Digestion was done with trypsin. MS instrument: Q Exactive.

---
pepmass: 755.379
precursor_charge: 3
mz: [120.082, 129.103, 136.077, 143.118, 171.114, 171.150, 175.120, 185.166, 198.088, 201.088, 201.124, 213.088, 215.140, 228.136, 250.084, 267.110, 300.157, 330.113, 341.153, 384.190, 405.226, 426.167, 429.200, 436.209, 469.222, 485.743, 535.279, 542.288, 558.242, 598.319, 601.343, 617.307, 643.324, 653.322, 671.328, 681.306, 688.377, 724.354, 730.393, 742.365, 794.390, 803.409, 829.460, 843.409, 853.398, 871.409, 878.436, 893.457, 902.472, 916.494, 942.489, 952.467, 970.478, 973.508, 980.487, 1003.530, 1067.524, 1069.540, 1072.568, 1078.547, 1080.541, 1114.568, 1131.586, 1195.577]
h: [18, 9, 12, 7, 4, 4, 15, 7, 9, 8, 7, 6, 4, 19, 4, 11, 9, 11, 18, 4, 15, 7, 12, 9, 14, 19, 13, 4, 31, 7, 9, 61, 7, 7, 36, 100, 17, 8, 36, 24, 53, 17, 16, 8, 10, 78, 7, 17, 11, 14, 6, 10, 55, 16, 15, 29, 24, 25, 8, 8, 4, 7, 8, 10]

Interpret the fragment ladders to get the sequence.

Converting the precursor at m/z 755.379 (3+) to neutral mass gives 2263.115 Da.

Start at 19.018 (water plus a proton) and follow the y series from the C-terminus:
y1 175.120: +156.102 = R
y3 469.222: +294.102 = a gap that could be F + M(+15.99), or M + Y
y5 681.306: +212.084 = a gap that could be D + P
y6 794.390: +113.084 = L/I
y7 893.457: +99.067 = V
y8 980.487: +87.030 = S
y9 1067.524: +87.037 = S
y10 1195.577: +128.053 = Q
Gap from the last y ion to MH+: 1068.55 = residues not identified by this step

b series read N-terminus first; origin at a proton (1.007):
b(n) 300.157: +299.150 = a gap that could be L/I + W
b(n) 429.200: +129.043 = E
b(n) 558.242: +129.042 = E
b(n) 671.328: +113.086 = L/I
b(n) 742.365: +71.037 = A
b(n) 871.409: +129.044 = E
b(n) 970.478: +99.069 = V
b(n) 1069.540: +99.062 = V

These singly charged ions give only part of the sequence: <299.150>EELAEVVQSSVL<212.084><294.102>R. L stands for leucine or isoleucine, which have the same mass.

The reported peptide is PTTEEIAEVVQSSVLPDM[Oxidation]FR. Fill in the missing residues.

- PTT: calculated 299.148, observed 299.150
- PD: calculated 212.080, observed 212.084
- M[Oxidation]F: calculated 294.104, observed 294.102
Calculated mass 2263.104 Da; observed 2263.115 Da.

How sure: near certain
Fragment matches: y(1)+ at 175.120 | y(3)+ at 469.222 | y(5)+ at 681.306 | y(5)++ at 341.153 | y(6)+ at 794.390 | y(7)+ at 893.457 | y(8)+ at 980.487 | y(9)+ at 1067.524 | y(10)+ at 1195.577 | b(3)+ at 300.157 | b(4)+ at 429.200 | b(5)+ at 558.242 | b(6)+ at 671.328 | b(7)+ at 742.365 | b(8)+ at 871.409 | b(9)+ at 970.478 | b(10)+ at 1069.540 | y(3)-CH4SO+ at 405.226 | y(5)-CH4SO+ at 617.307 | y(6)-CH4SO+ at 730.393 | y(7)-CH4SO+ at 829.460 | y(8)-CH4SO+ at 916.494 | y(9)-CH4SO+ at 1003.530 | y(10)-CH4SO+ at 1131.586 | b(6)-H2O+ at 653.322 | b(7)-H2O+ at 724.354 | b(8)-H2O+ at 853.398 | b(9)-H2O+ at 952.467 | a(2)+ at 171.114 | a(8)+ at 843.409 | internal-AE at 201.088 | internal-PD at 213.088 | internal-VQ at 228.136 | Imm-F at 120.082